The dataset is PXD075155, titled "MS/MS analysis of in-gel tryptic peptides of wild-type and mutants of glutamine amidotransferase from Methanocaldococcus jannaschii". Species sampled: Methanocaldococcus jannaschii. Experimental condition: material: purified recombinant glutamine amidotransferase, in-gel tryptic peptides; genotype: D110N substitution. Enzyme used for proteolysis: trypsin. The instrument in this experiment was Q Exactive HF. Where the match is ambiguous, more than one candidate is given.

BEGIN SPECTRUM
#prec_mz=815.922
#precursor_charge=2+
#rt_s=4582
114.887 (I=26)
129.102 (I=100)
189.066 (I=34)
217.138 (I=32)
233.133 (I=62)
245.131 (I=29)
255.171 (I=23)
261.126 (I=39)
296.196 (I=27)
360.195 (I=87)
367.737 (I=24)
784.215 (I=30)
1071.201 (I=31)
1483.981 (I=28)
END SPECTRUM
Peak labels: 261.13 b2 +M[+15.9949]I | 360.20 b3 +V | 296.20 b3-CH4SO | 233.13 a2
Candidate: M[+15.9949]IVILDNGGQYVHR (prob. 25%)